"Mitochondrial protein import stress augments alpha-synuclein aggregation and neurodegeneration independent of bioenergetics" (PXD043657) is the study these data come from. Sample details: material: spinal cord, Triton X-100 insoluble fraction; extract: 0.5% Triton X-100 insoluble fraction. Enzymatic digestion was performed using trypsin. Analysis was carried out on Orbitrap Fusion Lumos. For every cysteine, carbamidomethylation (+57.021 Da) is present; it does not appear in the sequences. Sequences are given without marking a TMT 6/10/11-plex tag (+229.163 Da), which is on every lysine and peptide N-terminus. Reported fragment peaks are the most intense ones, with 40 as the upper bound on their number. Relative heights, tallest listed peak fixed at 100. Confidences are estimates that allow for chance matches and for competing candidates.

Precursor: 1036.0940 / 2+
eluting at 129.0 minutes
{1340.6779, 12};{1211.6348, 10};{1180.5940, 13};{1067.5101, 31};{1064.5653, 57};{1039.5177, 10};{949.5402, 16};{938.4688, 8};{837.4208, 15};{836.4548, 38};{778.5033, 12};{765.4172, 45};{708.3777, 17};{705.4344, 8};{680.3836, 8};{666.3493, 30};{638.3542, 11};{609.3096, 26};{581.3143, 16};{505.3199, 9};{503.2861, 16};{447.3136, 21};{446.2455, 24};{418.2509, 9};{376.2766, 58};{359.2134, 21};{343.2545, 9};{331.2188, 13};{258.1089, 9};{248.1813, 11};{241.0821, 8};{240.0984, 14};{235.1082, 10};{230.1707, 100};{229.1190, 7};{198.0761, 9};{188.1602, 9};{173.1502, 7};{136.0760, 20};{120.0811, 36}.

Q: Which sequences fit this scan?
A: ESYVETELIFALAK
Certainty: 99%

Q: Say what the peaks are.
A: 120.08 -> immonium F; 136.08 -> immonium Y; 229.12 -> internal-VE; 230.17 -> tag ion; 331.22 -> a1; 359.21 -> b1; 376.28 -> y1; 418.25 -> a2; 446.25 -> b2; 447.31 -> y2; 503.29 -> internal-ELIF; 581.31 -> a3; 609.31 -> b3; 680.38 -> a4; 708.38 -> b4; 778.50 -> y5; 837.42 -> b5; 938.47 -> b6; 1039.52 -> a7; 1067.51 -> b7; 1180.59 -> b8